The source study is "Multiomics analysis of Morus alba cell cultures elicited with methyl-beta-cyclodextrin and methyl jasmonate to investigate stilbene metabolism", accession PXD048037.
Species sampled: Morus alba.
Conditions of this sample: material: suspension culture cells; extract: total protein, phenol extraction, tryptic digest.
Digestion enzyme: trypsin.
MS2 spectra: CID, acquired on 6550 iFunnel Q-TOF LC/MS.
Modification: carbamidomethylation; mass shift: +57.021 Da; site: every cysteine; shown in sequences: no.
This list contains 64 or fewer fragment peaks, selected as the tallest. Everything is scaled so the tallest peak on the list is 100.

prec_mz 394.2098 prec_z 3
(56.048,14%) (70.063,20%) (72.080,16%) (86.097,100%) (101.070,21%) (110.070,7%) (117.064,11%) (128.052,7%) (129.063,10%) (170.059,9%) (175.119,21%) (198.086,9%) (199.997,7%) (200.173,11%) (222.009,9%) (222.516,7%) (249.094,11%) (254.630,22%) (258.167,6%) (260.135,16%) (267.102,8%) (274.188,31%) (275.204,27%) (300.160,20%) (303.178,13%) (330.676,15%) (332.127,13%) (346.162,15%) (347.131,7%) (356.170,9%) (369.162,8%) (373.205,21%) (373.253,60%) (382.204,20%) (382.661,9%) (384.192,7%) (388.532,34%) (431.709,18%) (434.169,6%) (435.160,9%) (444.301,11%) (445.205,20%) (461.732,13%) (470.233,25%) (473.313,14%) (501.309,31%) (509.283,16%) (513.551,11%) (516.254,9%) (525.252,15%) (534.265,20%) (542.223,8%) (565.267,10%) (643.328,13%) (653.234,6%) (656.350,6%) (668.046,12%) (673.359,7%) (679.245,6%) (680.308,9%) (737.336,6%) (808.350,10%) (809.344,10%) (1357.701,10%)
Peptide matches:
#1 LQHEGDGAVVR | 0.99
Error: +6.7 ppm
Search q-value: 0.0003
Neutral mass: 1179.608 Da
Identified fragments: immonium V = 72.080 | immonium L/I = 86.097 | immonium Q = 101.070 | immonium H = 110.070 | y(1) = 175.119 | b(4)++ = 254.630 | y(2) = 274.188 | y(6)-NH3++ = 300.160 | b(7)++ = 369.162 | y(3) = 373.253 | precursor-NH3+++ = 388.532 | y(4) = 444.301 | b(9)-H2O++ = 445.205 | y(9)++ = 470.233 | y(5) = 501.309 | y(10)-H2O++ = 525.252 | y(10)++ = 534.265 | b(5) = 565.267 | y(7) = 673.359 | b(6) = 680.308 | b(7) = 737.336 | b(8) = 808.350